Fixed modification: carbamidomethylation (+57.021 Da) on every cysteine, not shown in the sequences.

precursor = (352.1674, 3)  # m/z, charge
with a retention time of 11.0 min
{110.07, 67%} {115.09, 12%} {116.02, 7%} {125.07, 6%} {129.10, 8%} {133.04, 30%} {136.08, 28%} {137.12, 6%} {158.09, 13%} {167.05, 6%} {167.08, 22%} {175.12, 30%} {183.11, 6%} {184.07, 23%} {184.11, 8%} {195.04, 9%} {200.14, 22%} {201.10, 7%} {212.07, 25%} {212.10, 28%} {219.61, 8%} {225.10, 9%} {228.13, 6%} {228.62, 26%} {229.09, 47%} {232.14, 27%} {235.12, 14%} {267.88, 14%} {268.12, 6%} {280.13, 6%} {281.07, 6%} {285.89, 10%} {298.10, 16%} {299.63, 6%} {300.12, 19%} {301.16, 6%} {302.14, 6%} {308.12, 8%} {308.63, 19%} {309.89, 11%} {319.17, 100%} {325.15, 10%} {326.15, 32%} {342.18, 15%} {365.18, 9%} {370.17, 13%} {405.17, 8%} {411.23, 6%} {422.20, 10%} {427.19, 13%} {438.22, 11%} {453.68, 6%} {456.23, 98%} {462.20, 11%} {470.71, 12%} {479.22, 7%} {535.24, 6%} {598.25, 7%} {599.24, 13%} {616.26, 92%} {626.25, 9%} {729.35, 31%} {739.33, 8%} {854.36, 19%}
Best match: PNNLCHSGR
Match probability: 99%
Lower-ranked matches: none found
PTMs: only the fixed ones
Elemental formula: C41H67N17O14S
Calculated monoisotopic mass: 1053.4774 Da
Precursor error: +2.8 ppm
Explained intensity: 71%
Backbone bonds with an ion: 8 of 8
Source protein: Eukaryotic peptide chain release factor GTP-binding subunit ERF3A (GSPT1, P15170)
Order not fixed by the main ion series: none
Annotated peaks:
m/z 175.12: y1
m/z 232.14: y2
m/z 319.17: y3
m/z 456.23: y4
m/z 228.62: y4++
m/z 616.26: y5
m/z 308.63: y5++
m/z 729.35: y6
m/z 365.18: y6++
m/z 422.20: y7++
m/z 479.22: y8++
m/z 212.10: b2
m/z 326.15: b3
m/z 158.09: y1-NH3
m/z 301.16: y3-H2O
m/z 302.14: y3-NH3
m/z 438.22: y4-H2O
m/z 219.61: y4-H2O++
m/z 598.25: y5-H2O
m/z 599.24: y5-NH3
m/z 299.63: y5-H2O++
m/z 300.12: y5-NH3++
m/z 470.71: y8-NH3++
m/z 184.11: a2
m/z 200.14: int. NL-CO
m/z 201.10: int. NN-CO
m/z 225.10: int. HS
m/z 228.13: int. NL
m/z 229.09: int. NN
m/z 298.10: int. CH
m/z 342.18: int. NNL
m/z 110.07: Imm-H
m/z 133.04: Imm-C(cam)

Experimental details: Source species: Homo sapiens. Sample details: material: breast tumour tissue (FFPE) spiked with super-SILAC mix. Fragmented using HCD.